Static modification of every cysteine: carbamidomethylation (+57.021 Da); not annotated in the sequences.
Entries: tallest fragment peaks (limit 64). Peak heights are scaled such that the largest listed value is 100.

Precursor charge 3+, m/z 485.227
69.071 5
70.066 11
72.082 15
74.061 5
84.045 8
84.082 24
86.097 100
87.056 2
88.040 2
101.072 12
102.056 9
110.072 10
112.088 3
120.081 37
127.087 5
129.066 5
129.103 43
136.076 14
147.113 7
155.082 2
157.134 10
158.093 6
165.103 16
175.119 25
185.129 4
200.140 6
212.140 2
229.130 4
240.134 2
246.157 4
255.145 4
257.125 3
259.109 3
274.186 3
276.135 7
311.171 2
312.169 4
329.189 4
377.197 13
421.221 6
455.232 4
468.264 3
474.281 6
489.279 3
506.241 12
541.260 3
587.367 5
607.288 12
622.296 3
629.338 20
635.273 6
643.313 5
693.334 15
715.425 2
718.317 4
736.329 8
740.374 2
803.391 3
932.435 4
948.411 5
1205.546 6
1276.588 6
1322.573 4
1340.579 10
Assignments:
y1 +R: 175.119
y2 +A: 246.157
y3 +M: 377.197
y4 +E: 506.241
y5 +T: 607.288
y6 +E: 736.329
y10^2: 635.273
y11 +A: 1340.579
b2 +IA: 185.129
y1-17: 158.093
y2-17: 229.130
y6-18: 718.317
y8-64: 948.411
y10-64: 1205.546
y11-64: 1276.588
y11-18: 1322.573
a2: 157.134
immonium T: 74.061
immonium E-18: 84.045
immonium K-17: 84.082
immonium L/I: 86.097
immonium E: 102.056
immonium R-17: 112.088
Matches:
1. IAKEEM[Oxidation]ETEMAR, probability 99%
Modifications: oxidation on M6 | Elemental formula: C58H100N16O23S2 | Calculated monoisotopic mass: 1452.6589 Da | Intensity explained: 48% | Bond coverage: 8 of 11 | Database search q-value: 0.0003 | From protein: Cysteine desulfurase IscS (iscS, A0AA42QW76) | Location: 258-269 | Taxon: Enterobacter cloacae | Observed mass: 1452.659 Da

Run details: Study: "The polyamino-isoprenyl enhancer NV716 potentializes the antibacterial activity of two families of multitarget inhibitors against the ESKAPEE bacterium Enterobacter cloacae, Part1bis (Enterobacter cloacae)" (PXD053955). The sample under study is from Enterobacter cloacae. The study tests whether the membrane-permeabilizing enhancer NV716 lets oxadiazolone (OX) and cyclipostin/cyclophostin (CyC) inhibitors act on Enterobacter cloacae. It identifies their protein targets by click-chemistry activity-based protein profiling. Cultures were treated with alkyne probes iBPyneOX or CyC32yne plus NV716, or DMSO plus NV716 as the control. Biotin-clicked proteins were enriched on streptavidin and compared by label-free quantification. Conditions of this sample: strain: ATCC 23355; material: cell lysate; extract: streptavidin enrichment of click-labelled proteins. Protease: trypsin. MS instrument: Q Exactive Plus. Multiply charged fragments may be listed at their singly charged m/z, since the data were charge-deconvoluted.